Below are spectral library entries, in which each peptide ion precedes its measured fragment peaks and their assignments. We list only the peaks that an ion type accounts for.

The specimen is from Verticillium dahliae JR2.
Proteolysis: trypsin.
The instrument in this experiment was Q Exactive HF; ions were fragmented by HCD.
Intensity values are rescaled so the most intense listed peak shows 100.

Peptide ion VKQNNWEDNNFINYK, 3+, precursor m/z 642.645
(136.076) 46 "imm Y"
(147.113) 32 "y1+"
(159.092) 93 "imm W"
(228.170) 25 "b2+"
(310.177) 58 "y2+"
(375.201) 9 "internal NFI"
(407.191) 24 "y3-NH3+"
(424.221) 100 "y3+"
(537.305) 73 "y4+"
(567.287) 25 "b5-NH3+"
(584.313) 28 "b5+"
(684.374) 48 "y5+"
(753.358) 17 "b6-NH3+"
(770.391) 21 "b6+"
(798.406) 26 "y6+"
(912.454) 20 "y7+"
(1010.457) 25 "y8-NH3+"
(1027.485) 39 "y8+"
(1139.500) 22 "y9-NH3+"
(1156.527) 16 "y9+"
Probability: 99%

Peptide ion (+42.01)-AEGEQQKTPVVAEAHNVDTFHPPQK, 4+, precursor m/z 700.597
(197.128) 8 "internal PV"
(226.119) 5 "internal PQ"
(243.098) 14 "b2+"
(257.161) 6 "y2-H2O+"
(300.120) 12 "b3+"
(303.673) 3 "y5++"
(315.129) 5 "internal GEQ"
(323.172) 6 "internal PPQ"
(372.224) 14 "y3+"
(407.191) 5 "b7++"
(429.162) 10 "b4+"
(448.708) 8 "b8-H2O++"
(451.267) 8 "y4-H2O+"
(457.714) 7 "b8++"
(469.278) 100 "y4+"
(497.236) 3 "b9-H2O++"
(606.336) 8 "y5+"
(629.321) 6 "y17+++"
(660.330) 12 "y11++"
(695.850) 9 "y12++"
(696.343) 7 "prec-NH3++++"
(751.366) 5 "y13-H2O++"
(760.373) 5 "y13++"
(795.889) 19 "y14++"
(845.421) 32 "y15++"
(853.097) 6 "y23+++"
(854.459) 9 "y7+"
(894.956) 6 "y16++"
(896.418) 19 "b8-H2O+"
(914.420) 25 "b8+"
(934.967) 5 "y17-NH3++"
(943.482) 27 "y17++"
(969.485) 11 "y8+"
(993.999) 6 "y18++"
(1068.533) 9 "y9+"
(1110.538) 9 "b10+"
(1182.592) 16 "y10+"
(1319.642) 5 "y11+"
(1320.649) 6 "y11+ M+1"
Probability: 99%

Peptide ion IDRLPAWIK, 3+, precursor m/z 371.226
(84.081) 12 "imm K-NH3"
(86.097) 100 "imm L/I"
(129.103) 16 "y1-H2O+"
(130.086) 19 "y1-NH3+"
(147.113) 28 "y1+"
(159.092) 26 "imm W"
(169.096) 2 "internal PA"
(193.114) 2 "b3++"
(201.124) 2 "a2+"
(223.642) 2 "y3++"
(258.123) 5 "internal AW"
(260.198) 17 "y2+"
(270.195) 2 "internal RL"
(272.137) 2 "internal DR"
(298.182) 3 "b5++"
(307.685) 6 "y5++"
(355.174) 8 "internal PAW"
(357.223) 10 "a3+"
(385.220) 19 "b3+"
(442.279) 9 "y7++"
(446.275) 7 "y3+"
(491.283) 2 "y8-NH3++"
(498.302) 11 "b4+"
(499.793) 32 "y8++"
(517.310) 6 "y4+"
(614.363) 5 "y5+"
(666.393) 5 "b6+"
(852.471) 10 "b7+"
Probability: 99%

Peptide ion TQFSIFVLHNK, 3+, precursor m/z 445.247
(101.072) 7 "imm Q"
(110.072) 15 "imm H"
(120.081) 100 "imm F"
(129.102) 13 "y1-H2O+"
(130.086) 7 "y1-NH3+"
(131.082) 6 "y2++"
(147.113) 8 "y1+"
(173.129) 27 "internal SI-CO"
(201.124) 8 "internal SI"
(207.113) 18 "internal FS-CO"
(212.103) 8 "b2-H2O+"
(217.097) 3 "internal FS-H2O"
(219.149) 10 "internal FV-CO"
(230.113) 41 "b2+"
(235.108) 16 "internal FS"
(244.129) 8 "y2-NH3+"
(247.145) 3 "internal FV"
(251.150) 16 "internal LH"
(252.110) 16 "internal HN"
(261.156) 39 "y2+"
(330.182) 11 "internal FSI-H2O"
(348.190) 6 "internal FSI"
(350.218) 7 "internal VLH"
(365.192) 6 "internal LHN"
(377.181) 7 "b3+"
(379.222) 6 "y6++"
(380.205) 6 "y3-H2O+"
(381.188) 8 "y3-NH3+"
(398.215) 40 "y3+"
(435.763) 6 "y7++"
(497.286) 7 "internal FVLH"
(511.299) 38 "y4+"
(559.292) 3 "b5-H2O+"
(610.368) 30 "y5+"
(740.409) 7 "y6-NH3+"
(757.436) 41 "y6+"
(870.519) 8 "y7+"
(957.554) 8 "y8+"
Probability: 99%

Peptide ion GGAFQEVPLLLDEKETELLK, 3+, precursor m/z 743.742
(183.149) 19 "internal PL-CO"
(186.087) 30 "b3+"
(187.144) 4 "y3++"
(191.118) 11 "internal AF-CO"
(201.124) 26 "internal EV-CO"
(211.144) 24 "internal PL"
(219.113) 4 "internal AF"
(229.119) 18 "internal EV"
(230.114) 4 "internal QE-CO"
(240.096) 4 "internal QE-H2O"
(258.109) 17 "internal QE"
(260.197) 15 "y2+"
(276.135) 24 "internal FQ"
(305.159) 32 "a4+"
(324.229) 21 "internal PLL"
(333.156) 11 "b4+"
(373.282) 8 "y3+"
(405.178) 11 "internal FQE"
(444.187) 4 "b5-NH3+"
(552.339) 10 "internal PLLLD"
(609.330) 7 "y10++"
(665.875) 12 "y11++"
(722.421) 7 "y12++"
(770.946) 100 "y13++"
(820.484) 22 "y14++"
(860.505) 7 "y7+"
(876.492) 3 "y15-NH3++"
(885.006) 14 "y15++"
(940.519) 15 "y16-NH3++"
(949.035) 4 "y16++"
(989.553) 12 "y8+"
(1104.580) 22 "y9+"
(1217.666) 31 "y10+"
(1330.739) 18 "y11+"
(1540.885) 30 "y13+"
Probability: 99%

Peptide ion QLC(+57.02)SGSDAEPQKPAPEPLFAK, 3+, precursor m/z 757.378
(198.124) 3 "internal PQ-CO"
(214.155) 46 "a2+"
(218.151) 15 "y2+"
(220.076) 3 "internal C(+57.02)S-CO"
(224.140) 13 "b2-H2O+"
(225.124) 15 "b2-NH3+"
(226.119) 50 "internal PQ"
(227.102) 3 "internal EP"
(242.151) 16 "b2+"
(248.070) 6 "internal C(+57.02)S"
(257.161) 7 "internal QK"
(354.214) 54 "internal PQK"
(358.211) 6 "internal PLF"
(365.219) 16 "y3+"
(384.169) 3 "b3-H2O+"
(385.154) 26 "b3-NH3+"
(395.192) 4 "internal PAPE"
(402.180) 4 "b3+"
(522.305) 6 "internal PQKPA"
(549.320) 6 "y10++"
(575.356) 41 "y5+"
(655.343) 4 "internal PEPLFA"
(661.878) 28 "y12++"
(730.282) 15 "b7-H2O+"
(751.378) 15 "prec-H2O+++"
(761.919) 9 "y14++"
(801.459) 33 "y7+"
(819.435) 3 "y15++"
(839.882) 3 "b16-NH3++"
(872.486) 8 "y8+"
(891.458) 21 "y17++"
(930.366) 30 "b9-H2O+"
(934.970) 21 "y18++"
(969.541) 100 "y9+"
(1006.483) 8 "y19-NH3++"
(1014.989) 19 "y19++"
(1097.647) 12 "y10+"
(1155.467) 10 "b11-H2O+"
(1322.750) 35 "y12+"
Probability: 99%